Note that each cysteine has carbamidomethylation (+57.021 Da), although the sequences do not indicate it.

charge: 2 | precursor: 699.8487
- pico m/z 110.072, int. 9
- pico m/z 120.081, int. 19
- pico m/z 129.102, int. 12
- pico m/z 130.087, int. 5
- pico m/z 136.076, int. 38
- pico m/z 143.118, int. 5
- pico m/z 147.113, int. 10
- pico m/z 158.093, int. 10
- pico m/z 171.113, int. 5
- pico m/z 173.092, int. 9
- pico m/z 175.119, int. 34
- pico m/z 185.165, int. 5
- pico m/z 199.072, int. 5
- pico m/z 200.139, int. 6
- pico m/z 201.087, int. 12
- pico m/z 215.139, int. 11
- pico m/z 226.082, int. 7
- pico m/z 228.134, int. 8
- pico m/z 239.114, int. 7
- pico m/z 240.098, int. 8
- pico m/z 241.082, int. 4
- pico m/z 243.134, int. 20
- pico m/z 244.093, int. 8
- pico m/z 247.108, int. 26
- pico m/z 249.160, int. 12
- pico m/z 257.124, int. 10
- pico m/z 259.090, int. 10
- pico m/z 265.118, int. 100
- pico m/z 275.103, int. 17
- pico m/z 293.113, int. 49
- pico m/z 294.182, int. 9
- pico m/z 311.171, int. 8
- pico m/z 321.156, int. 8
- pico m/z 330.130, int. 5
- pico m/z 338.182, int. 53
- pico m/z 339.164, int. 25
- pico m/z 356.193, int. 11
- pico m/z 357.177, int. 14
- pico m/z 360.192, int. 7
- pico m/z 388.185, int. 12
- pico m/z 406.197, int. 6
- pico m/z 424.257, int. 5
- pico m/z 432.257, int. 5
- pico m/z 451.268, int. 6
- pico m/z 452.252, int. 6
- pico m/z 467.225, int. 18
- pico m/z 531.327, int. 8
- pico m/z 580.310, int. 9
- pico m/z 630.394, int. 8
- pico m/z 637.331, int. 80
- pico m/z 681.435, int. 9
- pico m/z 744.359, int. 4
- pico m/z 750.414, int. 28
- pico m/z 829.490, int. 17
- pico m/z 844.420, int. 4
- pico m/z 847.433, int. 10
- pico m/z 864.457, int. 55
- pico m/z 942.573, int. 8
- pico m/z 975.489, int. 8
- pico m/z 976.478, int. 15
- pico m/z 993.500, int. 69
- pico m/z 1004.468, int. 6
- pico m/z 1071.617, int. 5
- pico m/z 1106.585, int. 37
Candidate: EYIENLGIEYR
Estimated probability: 99%
PTMs: none | Share of listed intensity explained: 72% | Cleavages seen: 9 of 10 | Observed mass: 1397.683 Da | Stretches of unproven order: E1-Y2
Ion assignments: a2 (265.118) | y5 (637.331) | y8 (993.500) | y7 (864.457) | y2 (338.182) | b2 (293.113) | Imm-Y (136.076) | y9 (1106.585) | y1 (175.119) | y6 (750.414) | internal IEN-H2O (339.164) | internal IE (243.134) | y3 (467.225) | b2-H2O (275.103) | y8-NH3 (976.478) | internal IEN (357.177) | b3-H2O (388.185) | internal IE-CO (215.139) | y7-NH3 (847.433) | y1-NH3 (158.093) | y4 (580.310) | internal NL (228.134) | y8-H2O (975.489) | y2-NH3 (321.156) | internal EN (244.093) | internal EN-H2O (226.082) | b3 (406.197) | internal NL-CO (200.139) | internal LG (171.113) | internal LG-CO (143.118) | b6-H2O (744.359)

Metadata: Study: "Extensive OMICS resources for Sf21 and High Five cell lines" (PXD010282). Species listed for the study: Spodoptera frugiperda and Trichoplusia ni. Experimental condition: strain: Sf21; material: cells; extract: tryptic peptides, high pH reversed-phase prefractionated; method: MaxQuant Andromeda peak list, HCD FTMS. The digest was prepared with trypsin. Multiply charged fragments may be listed at their singly charged m/z, since the data were charge-deconvoluted.